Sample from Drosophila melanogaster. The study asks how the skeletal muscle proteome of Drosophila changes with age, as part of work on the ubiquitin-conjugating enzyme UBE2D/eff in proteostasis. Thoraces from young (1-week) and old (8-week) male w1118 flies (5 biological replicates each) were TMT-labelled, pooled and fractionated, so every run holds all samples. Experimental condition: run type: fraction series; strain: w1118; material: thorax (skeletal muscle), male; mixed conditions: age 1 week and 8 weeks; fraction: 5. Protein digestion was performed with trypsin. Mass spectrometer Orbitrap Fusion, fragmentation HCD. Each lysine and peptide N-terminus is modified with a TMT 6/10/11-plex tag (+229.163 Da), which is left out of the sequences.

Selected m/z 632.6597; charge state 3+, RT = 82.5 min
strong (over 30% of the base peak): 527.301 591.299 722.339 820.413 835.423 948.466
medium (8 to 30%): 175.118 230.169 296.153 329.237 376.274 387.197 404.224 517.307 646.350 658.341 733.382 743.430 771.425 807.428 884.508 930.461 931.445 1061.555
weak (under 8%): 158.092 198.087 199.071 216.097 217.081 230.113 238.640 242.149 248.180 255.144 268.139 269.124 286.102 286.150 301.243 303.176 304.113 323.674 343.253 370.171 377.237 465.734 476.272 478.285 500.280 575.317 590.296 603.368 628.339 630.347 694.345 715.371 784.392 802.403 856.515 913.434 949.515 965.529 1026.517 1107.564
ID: VM[Oxidation]DMLLQSSELTQR
Confidence: 99%
Matched intensity: 88%
Cleavages seen: 13 of 13
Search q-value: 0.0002
Protein match: 2-amino-3-ketobutyrate coenzyme A ligase, mitochondrial (Gcat, Q9VTN9)
Position in protein: 307-320
Species: Drosophila melanogaster
Explained peaks:
mz,ion
175.12,y1
303.18,y2
404.22,y3
517.31,y4
646.35,y5
733.38,y6
820.41,y7
948.47,y8
1061.56,y9
329.24,b1
476.27,b2
591.30,b3
722.34,b4
835.42,b5
158.09,y1-17
286.15,y2-17
387.20,y3-17
500.28,y4-17
628.34,y5-18
715.37,y6-18
802.40,y7-18
930.46,y8-18
931.45,y8-17
465.73,y8-18^2
527.30,b3-64
658.34,b4-64
771.43,b5-64
884.51,b6-64
301.24,a1
694.35,a4
807.43,a5
198.09,internal QS-18
199.07,internal SE-18
216.10,internal QS
217.08,internal SE
230.11,internal TQ
242.15,internal LQ
286.10,internal SSE-18
304.11,internal SSE
230.17,whole tag